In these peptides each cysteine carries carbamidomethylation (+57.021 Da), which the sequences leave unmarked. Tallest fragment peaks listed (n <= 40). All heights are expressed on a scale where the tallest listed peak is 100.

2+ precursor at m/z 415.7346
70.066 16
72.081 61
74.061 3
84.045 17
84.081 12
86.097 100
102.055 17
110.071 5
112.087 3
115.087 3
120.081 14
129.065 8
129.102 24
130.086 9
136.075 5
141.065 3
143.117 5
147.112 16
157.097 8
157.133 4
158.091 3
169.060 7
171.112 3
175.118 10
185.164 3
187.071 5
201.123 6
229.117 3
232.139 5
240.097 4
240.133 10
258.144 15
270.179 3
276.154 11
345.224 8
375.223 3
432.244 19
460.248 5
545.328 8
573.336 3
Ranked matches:
- EGVLGVEK - 99%
Modified residues: none | Elemental formula: C36H63N9O13 | Monoisotopic mass: 829.4545 Da | Intensity explained: 75% | Bonds covered: 6 of 7 | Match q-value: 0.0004 | Residues the ladder does not order: E1-G2
Peaks accounted for:
- 72.08: imm(V)
- 84.05: imm(E-H2O)
- 84.08: imm(K-NH3)
- 86.10: imm(L/I)
- 102.06: a1
- 129.10: y1-H2O
- 130.09: y1-NH3
- 143.12: int(LG-CO)
- 147.11: y1
- 157.10: int(GV)
- 169.06: b2-H2O
- 171.11: int(LG)
- 187.07: b2
- 201.12: int(VE-CO)
- 229.12: int(VE)
- 258.14: a3
- 270.18: int(GVL)
- 276.15: y2
- 375.22: y3
- 432.24: y4
- 545.33: y5

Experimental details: Species of origin: Mus musculus. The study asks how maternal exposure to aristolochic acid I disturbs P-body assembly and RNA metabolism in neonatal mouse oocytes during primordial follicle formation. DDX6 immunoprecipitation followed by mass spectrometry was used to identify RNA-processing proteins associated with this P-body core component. Sample conditions: extract: DDX6 immunoprecipitation. Enzymatic digestion was performed using trypsin. Which instrument and fragmentation? Q Exactive HF and HCD.